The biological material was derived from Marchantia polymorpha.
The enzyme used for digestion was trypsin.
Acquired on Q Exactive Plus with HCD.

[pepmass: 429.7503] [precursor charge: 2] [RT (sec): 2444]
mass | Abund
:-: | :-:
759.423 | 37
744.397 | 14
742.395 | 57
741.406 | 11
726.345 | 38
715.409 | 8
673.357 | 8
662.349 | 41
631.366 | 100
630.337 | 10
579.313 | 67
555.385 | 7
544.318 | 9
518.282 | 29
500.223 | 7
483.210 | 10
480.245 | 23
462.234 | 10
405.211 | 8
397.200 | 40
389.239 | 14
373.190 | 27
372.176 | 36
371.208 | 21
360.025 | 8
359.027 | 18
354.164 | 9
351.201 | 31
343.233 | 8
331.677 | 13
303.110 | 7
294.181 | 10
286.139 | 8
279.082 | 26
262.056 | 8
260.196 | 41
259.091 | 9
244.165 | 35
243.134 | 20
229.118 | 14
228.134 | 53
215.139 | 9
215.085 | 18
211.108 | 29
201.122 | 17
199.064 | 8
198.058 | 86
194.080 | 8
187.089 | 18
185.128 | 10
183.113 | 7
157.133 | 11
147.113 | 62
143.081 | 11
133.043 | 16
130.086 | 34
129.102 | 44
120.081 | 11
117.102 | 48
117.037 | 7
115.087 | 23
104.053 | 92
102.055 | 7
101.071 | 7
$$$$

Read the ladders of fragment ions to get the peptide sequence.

Since the precursor at m/z 429.7503 has charge 2+, its neutral mass is 857.486 Da.

Beginning at water plus a proton (19.018), read the y ions from the C-terminus:
y1 147.113: +128.095 = K
y2 260.196: +113.083 = L/I
y3 389.239: +129.043 = E
y4 518.282: +129.043 = E
y5 631.366: +113.084 = L/I
y6 759.423: +128.057 = Q
Subtract the last y ion from the whole peptide (MH+): 99.07 = V

VQLEEIK is the matched peptide, and its calculated mass is 857.486 Da. These steps cannot tell L from I.

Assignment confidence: 99%
Peak assignments: 631.37 is y5 | 147.11 is y1 | 742.40 is y6-17 | 228.13 is b2 | 129.10 is y1-18 | 260.20 is y2 | 759.42 is y6 | 372.18 is LEE internal | 130.09 is y1-17 | 518.28 is y4 | 211.11 is b2-17 | 371.21 is y6-18^2+ | 389.24 is y3 | 741.41 is y6-18 | 354.16 is LEE-18 internal | 102.06 is imm E | 101.07 is imm Q
Probably co-isolated: MM[+15.9949]VEGFK, 2+, precursor 429.20. Ions: 279.08 is b2 | 294.18 is y2 | 351.20 is y3 | 480.25 is y4 | 579.31 is y5 | 726.35 is y6